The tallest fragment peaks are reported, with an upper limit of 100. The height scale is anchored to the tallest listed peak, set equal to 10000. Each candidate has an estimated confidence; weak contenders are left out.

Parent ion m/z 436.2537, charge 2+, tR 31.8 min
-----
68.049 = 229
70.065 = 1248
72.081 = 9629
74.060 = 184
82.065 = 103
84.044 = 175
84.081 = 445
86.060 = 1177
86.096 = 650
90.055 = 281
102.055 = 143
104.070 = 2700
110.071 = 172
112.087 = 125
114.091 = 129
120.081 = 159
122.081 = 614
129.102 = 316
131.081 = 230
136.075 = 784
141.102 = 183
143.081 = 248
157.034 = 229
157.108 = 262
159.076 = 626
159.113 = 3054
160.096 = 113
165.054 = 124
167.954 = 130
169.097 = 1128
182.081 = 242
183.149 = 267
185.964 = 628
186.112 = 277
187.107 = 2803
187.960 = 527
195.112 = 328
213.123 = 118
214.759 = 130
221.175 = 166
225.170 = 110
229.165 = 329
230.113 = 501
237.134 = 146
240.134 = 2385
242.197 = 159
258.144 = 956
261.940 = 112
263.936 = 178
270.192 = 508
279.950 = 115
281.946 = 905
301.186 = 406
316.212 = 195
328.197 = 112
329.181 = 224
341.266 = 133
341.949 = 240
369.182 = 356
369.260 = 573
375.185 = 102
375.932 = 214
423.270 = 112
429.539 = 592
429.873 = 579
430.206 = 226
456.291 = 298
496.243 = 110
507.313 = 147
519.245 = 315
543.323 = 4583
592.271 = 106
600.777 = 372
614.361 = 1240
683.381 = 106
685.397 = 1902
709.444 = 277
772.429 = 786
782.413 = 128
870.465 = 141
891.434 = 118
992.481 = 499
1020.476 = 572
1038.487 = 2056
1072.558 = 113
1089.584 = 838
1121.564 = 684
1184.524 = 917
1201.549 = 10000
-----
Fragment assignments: P immonium (70.065), V immonium (72.081), T immonium (74.060), y1 (90.055), R-17 immonium (112.087), internal SA-28 (131.081), internal AA (143.081), internal SA (159.076), a2 (159.113), b2-18 (169.097), b2 (187.107), internal SAA (230.113), b3-18 (240.134), b3 (258.144), a4 (301.186), b4 (329.181), y5 (543.323), y6 (614.361), b7 (683.381), y7 (685.397), y8 (772.429)
First choice: VSAAPRTVA [firm, 99%]
Chemical formula: C37H66N12O12 | Calculated mass: 870.4923 Da | Error: +0.6 ppm | Matched intensity: 48% | Backbone bonds with an ion: 6 of 8 | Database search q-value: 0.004 | Source protein: HLA class II histocompatibility antigen, DP beta 1 chain (HLA-DPB1, P04440) | Location: 6-14 | Organism: Homo sapiens | Neutral mass: 870.493 Da

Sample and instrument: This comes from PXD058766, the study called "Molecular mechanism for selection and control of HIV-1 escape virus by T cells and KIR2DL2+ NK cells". The study covers Homo sapiens and Human immunodeficiency virus 1. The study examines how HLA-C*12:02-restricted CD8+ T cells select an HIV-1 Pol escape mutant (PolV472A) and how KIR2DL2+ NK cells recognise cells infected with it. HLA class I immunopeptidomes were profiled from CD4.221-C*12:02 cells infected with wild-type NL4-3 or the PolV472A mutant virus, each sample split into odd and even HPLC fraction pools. Sample conditions: strain: CD4.221-C*12:02; material: B lymphoblastoid cells; treatment: HIV-1 NL4-3 infection; genotype: virus wild type; time: 3 days post infection; extract: HLA class I peptides (W6/32 immunoprecipitation); fraction: even fraction pool. No protease step here; the peptides were measured undigested. Acquired on Q Exactive HF.